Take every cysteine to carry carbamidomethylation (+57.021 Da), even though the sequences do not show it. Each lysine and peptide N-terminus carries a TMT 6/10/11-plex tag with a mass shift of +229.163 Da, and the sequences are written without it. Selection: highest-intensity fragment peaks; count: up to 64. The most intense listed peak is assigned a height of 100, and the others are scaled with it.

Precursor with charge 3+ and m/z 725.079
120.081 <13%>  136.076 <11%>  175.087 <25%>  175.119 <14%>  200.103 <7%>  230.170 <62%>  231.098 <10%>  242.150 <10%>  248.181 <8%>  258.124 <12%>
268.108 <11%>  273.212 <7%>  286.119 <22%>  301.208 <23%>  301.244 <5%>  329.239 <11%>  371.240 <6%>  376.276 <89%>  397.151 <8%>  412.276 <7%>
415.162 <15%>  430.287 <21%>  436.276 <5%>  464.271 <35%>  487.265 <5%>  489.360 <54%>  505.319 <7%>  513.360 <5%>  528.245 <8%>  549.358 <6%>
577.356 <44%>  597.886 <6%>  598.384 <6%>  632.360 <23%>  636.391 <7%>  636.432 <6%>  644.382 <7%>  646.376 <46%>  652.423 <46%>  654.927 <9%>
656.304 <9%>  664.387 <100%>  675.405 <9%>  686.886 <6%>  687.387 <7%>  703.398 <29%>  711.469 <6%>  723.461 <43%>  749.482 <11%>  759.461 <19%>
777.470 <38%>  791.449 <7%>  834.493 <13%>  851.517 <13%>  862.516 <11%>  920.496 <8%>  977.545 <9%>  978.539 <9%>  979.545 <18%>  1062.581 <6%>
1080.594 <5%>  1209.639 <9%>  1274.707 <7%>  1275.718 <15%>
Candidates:
#1 AYLSIW[Oxidation]TELQAYIK (very likely, 90%)
Modifications: oxidation on W6; Chemical formula: C98[13C]8H163N19[15N]2O27; Share of listed intensity explained: 64%; Bonds covered: 13 of 13; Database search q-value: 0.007; From protein: Adenylyl cyclase-associated protein 1 (CAP1, Q01518); Location: 185-198; Protein's organism: Homo sapiens; Measured neutral mass: 2172.215 Da; Order not fixed by the main ion series: none
Annotation:
| m/z | ion |
|---|---|
| 136.076 | immonium Y |
| 200.103 | int QA |
| 230.170 | tag ion |
| 231.098 | int TE |
| 242.150 | int LQ |
| 273.212 | a1 |
| 301.208 | b1 |
| 376.276 | y1 |
| 436.276 | a2 |
| 464.271 | b2 |
| 489.360 | y2 |
| 549.358 | a3 |
| 577.356 | b3 |
| 636.391 | a4 |
| 646.376 | b4-H2O |
| 652.423 | y3 |
| 664.387 | b4 |
| 723.461 | y4 |
| 759.461 | b5-H2O |
| 777.470 | b5 |
| 834.493 | y5-NH3 |
| 851.517 | y5 |
| 979.545 | b6 |
| 1062.581 | b7-H2O |
| 1080.594 | b7 |
| 1209.639 | b8 |

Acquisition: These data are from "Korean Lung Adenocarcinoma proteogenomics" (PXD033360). The specimen is from Homo sapiens. Sample details: material: lung tissue; clinical group: never-smoker lung adenocarcinoma without EGFR or ALK alteration; extract: tryptic peptides, high-pH reversed-phase fraction, global proteome; fraction: 23. The peptides result from digestion with trypsin. The spectra come from Q Exactive, and fragmentation was by HCD.